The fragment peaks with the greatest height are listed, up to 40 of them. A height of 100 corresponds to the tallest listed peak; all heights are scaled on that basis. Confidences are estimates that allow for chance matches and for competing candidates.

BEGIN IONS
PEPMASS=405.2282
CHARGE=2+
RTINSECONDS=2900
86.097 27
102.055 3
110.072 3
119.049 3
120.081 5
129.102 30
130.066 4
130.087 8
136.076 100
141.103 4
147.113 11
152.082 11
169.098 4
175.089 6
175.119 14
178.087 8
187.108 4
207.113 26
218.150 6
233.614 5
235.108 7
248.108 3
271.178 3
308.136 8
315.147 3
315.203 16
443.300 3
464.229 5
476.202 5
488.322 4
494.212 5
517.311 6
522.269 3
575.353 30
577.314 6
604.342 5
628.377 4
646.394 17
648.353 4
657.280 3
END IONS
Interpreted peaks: y1 = 175.119; y4 = 488.322; y5 = 575.353; y6 = 646.394; b2 = 235.108; y2-NH3 = 271.178; y6-H2O = 628.377; a2 = 207.113; imm L/I = 86.097; imm Y = 136.076
Candidate peptides:
  YASSLLR (fairly confident, 95%)
PTMs: none | Molecular formula: C36H60N10O11 | Theoretical neutral mass: 808.4443 Da | Intensity explained: 55% | Cleavages seen: 4 of 6 | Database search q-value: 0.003 | Order not shown by the fragments: S4-L6

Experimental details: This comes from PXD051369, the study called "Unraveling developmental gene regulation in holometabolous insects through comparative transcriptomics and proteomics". The sample was obtained from Bombyx mori. The sample: material: whole animal; time: pupa, day 3 post-pupation; stage: pupa. The enzyme used for digestion was trypsin. Acquisition: HCD on Orbitrap Exploris 480.